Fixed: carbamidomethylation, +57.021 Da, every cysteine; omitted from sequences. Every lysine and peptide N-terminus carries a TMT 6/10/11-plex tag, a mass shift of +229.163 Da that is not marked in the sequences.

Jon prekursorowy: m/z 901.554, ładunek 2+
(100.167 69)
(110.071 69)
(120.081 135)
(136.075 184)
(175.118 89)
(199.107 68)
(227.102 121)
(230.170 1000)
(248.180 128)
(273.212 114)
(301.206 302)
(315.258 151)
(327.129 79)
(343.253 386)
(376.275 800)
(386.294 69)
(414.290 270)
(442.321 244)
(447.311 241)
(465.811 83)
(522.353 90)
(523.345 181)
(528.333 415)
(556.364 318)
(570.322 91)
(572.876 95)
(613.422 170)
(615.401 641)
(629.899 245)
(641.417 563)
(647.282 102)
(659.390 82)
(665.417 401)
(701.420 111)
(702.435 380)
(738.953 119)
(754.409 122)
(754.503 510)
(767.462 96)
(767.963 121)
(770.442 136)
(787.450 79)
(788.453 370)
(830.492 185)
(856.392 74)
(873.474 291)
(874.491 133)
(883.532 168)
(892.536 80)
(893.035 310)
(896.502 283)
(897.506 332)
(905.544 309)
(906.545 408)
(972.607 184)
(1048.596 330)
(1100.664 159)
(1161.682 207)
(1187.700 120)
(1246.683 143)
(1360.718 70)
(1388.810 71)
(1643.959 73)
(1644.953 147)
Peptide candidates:
1. ALNILFAQSPAAK [99%]
Formula: C78[13C]8H142N18[15N]2O21 | Calculated mass: 1801.0867 Da | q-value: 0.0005
Marked peaks: 230.170 cleaved tag, 376.275 y1+, 615.401 y4+, 641.417 b4+, 754.503 b5+, 528.333 b3+, 702.435 y5+, 1048.596 y8+, 893.035 precursor-NH3++, 301.206 b1+, 414.290 b2+, 447.311 y2+, 1161.682 y9+, 830.492 y6+, 972.607 b7+, 613.422 a4+, 1100.664 b8+, 120.081 immonium F, 1187.700 b9+, 273.212 a1+, 892.536 precursor-H2O++, 1388.810 y11+, 386.294 a2+

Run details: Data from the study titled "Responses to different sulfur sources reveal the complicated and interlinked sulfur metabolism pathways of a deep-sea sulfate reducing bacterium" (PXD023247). The specimen is from Oceanidesulfovibrio marinus. Sample details: run type: fraction series; strain: CS1; material: cells. The protein sample was treated with trypsin for digestion. Peptides were fragmented with HCD and the spectra were recorded on Q Exactive Plus.